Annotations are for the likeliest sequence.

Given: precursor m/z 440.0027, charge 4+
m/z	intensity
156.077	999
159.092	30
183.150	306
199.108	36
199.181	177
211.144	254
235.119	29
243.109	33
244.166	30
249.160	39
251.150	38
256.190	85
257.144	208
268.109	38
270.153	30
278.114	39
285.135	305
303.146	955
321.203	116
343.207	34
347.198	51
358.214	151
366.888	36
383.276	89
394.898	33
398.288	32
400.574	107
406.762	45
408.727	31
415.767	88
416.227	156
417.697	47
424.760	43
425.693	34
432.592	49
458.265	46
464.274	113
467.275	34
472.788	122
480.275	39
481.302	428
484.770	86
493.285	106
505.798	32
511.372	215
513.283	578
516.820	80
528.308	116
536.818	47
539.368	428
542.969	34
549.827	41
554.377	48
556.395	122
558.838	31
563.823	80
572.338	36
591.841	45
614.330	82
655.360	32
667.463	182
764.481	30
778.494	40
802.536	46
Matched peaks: 156.077 -> y1 +H, 303.146 -> y2 +F, 416.227 -> y3 +I, 513.283 -> y4 +P, 257.144 -> y4²⁺, 614.330 -> y5 +T, 383.276 -> b3 +IIR, 539.368 -> b5 +GV, 667.463 -> b6 +K, 415.767 -> b7²⁺ +Y, 472.788 -> b8²⁺ +N, 536.818 -> b9²⁺ +Q, 358.214 -> b9³⁺, 572.338 -> b10²⁺ +A, 285.135 -> y2-H2O, 406.762 -> b7-H2O²⁺, 464.274 -> b8-NH3²⁺, 528.308 -> b9-NH3²⁺, 563.823 -> b10-NH3²⁺, 199.181 -> a2, 511.372 -> a5, 183.150 -> int(PI-CO), 199.108 -> int(TP), 211.144 -> int(PI), 243.109 -> int(NQ), 278.114 -> int(YN)
Peptide: IIRGVKYNQATPIFH
Estimated confidence: 99%
Modified residues: none | Monoisotopic mass: 1755.9784 Da | Precursor mass error: +1.9 ppm | Cleavages seen: 11 of 14 | Protein match: Vasodilator-stimulated phosphoprotein (Vasp, P70460) | Species: Mus musculus | Measured neutral mass: 1755.982 Da | Residues whose order the peaks leave open: I1-R3, G4-V5

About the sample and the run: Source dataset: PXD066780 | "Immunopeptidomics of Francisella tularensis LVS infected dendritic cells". These are peptides measured without any protease digest. MS used: Q Exactive.